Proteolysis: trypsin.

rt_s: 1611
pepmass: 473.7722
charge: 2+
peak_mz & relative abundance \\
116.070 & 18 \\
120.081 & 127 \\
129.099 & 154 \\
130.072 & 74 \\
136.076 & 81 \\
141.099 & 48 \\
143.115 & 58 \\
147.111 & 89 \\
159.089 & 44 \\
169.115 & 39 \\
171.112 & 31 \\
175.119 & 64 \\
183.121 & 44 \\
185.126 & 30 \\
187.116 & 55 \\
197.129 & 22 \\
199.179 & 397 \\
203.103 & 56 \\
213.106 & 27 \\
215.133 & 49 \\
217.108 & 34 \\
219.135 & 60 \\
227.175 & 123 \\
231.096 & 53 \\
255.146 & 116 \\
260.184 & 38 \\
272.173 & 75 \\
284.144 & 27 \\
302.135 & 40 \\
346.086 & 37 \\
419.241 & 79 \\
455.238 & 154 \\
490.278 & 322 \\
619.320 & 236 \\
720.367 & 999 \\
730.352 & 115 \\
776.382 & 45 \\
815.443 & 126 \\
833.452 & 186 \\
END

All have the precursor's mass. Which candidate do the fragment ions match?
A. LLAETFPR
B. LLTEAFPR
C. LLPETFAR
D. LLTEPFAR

B
Totals of matched b and y ions: 6 for A, 8 for B, 4 for C and 6 for D.

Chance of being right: 99%
Peak identities: 120.081 Imm-F, 175.119 y(1), 199.179 a(2), 203.103 int TE-CO, 227.175 b(2), 231.096 int TE, 255.146 y(2)-NH3, 272.173 y(2), 302.135 int TEA, 419.241 y(3), 490.278 y(4), 619.320 y(5), 720.367 y(6), 815.443 y(7)-H2O, 833.452 y(7)